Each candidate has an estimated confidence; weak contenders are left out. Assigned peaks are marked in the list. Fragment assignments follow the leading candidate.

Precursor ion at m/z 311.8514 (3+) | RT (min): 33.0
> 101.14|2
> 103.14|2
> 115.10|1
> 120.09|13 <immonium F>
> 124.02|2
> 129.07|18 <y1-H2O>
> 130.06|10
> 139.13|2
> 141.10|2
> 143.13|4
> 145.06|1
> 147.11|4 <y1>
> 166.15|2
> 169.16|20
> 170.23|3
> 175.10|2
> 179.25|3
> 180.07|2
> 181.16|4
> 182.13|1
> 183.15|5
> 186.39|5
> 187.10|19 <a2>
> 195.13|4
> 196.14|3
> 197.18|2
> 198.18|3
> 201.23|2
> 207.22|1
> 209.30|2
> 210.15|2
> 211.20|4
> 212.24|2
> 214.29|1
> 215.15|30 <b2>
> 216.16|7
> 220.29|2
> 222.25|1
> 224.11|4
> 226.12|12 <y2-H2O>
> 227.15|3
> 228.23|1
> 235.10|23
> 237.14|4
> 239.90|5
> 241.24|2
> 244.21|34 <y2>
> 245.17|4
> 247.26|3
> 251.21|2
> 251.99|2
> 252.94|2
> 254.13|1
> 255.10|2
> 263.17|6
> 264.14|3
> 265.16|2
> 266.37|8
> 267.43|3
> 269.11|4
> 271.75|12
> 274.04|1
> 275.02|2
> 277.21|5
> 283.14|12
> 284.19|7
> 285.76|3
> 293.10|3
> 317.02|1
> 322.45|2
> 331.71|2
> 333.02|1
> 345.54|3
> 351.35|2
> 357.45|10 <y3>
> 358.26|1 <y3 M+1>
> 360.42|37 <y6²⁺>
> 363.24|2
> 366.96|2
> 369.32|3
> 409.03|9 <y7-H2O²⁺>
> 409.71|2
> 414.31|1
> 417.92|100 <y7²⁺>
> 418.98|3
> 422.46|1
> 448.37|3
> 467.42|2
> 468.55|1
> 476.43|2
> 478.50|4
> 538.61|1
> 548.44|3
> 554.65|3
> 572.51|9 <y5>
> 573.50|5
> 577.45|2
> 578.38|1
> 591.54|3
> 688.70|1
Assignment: VDFSKIPK [very high]
Modified residues: none | Precursor error: -0.8 ppm | Matched intensity: 49% | Neutral mass: 932.532 Da | Order taken from the database: S4-K5

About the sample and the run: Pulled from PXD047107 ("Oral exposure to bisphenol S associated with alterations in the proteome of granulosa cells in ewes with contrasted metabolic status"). The sample was obtained from Ovis aries. Granulosa cells lysed in SDS buffer; 50 µg protein run on SDS-PAGE, cut into 4 strips, in-gel reduced, alkylated, trypsin digested, C18 cleaned; nanoLC (C18, 90 min gradient) on LTQ Orbitrap Velos Pro, positive DDA top-20 CID. Experimental condition: strain: Ile-de-France; material: granulosa cells from preovulatory follicles; fraction: gel band 3. Protein cleavage by trypsin. The mass spectrometer used for acquisition was LTQ Orbitrap Velos. Fragment tolerance: 0.5 m/z.